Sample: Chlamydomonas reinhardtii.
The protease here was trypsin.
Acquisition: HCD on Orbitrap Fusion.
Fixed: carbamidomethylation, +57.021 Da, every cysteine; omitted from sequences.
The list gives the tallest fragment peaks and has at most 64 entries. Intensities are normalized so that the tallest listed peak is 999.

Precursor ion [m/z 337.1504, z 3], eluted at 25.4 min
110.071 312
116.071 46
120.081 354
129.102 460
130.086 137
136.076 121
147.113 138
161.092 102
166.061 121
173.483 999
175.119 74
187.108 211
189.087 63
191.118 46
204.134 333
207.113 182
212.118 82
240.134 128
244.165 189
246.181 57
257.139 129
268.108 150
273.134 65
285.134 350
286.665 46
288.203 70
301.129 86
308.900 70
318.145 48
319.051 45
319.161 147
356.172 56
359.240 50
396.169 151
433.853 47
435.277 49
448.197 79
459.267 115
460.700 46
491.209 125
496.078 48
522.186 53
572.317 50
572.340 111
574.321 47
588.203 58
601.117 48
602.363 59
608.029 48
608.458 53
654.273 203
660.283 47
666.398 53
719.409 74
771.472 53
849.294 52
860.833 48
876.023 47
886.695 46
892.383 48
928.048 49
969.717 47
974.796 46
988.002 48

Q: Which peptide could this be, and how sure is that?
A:
#1 AFHYGDDGK - 99%

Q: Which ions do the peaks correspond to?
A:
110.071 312 Imm-H
116.071 46 unknown
120.081 354 Imm-F
129.102 460 y1-H2O
130.086 137 y1-NH3
136.076 121 Imm-Y
147.113 138 y1
161.092 102 unknown
166.061 121 unknown
173.483 999 unknown
175.119 74 unknown
187.108 211 y2-NH3
189.087 63 unknown
191.118 46 a2
204.134 333 y2
207.113 182 unknown
212.118 82 unknown
240.134 128 unknown
244.165 189 unknown
246.181 57 unknown
257.139 129 unknown
268.108 150 unknown
273.134 65 unknown
285.134 350 unknown
286.665 46 unknown
288.203 70 unknown
301.129 86 unknown
308.900 70 unknown
318.145 48 unknown
319.051 45 unknown
319.161 147 y3
356.172 56 b3
359.240 50 unknown
396.169 151 y7^2
433.853 47 unknown
435.277 49 unknown
448.197 79 FHY internal
459.267 115 unknown
460.700 46 y8-H2O^2
491.209 125 y5
496.078 48 unknown
522.186 53 unknown
572.317 50 unknown
572.340 111 unknown
574.321 47 unknown
588.203 58 unknown
601.117 48 unknown
602.363 59 unknown
608.029 48 unknown
608.458 53 unknown
654.273 203 y6
660.283 47 unknown
666.398 53 unknown
719.409 74 unknown
771.472 53 unknown
849.294 52 unknown
860.833 48 unknown
876.023 47 unknown
886.695 46 unknown
892.383 48 unknown
928.048 49 unknown
969.717 47 unknown
974.796 46 unknown
988.002 48 unknown

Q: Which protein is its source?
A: Nucleosome assembly protein (CHLRE_06g307600v5, A0A2K3DRG2), residues 152 to 160.

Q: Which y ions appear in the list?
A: y1, y2, y3, y5, y6 and y7.

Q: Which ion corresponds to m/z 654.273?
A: m/z 654.273 is labelled y6, which refers to the last 6 residues (YGDDGK), charge 1+.

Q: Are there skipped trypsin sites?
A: No missed sites.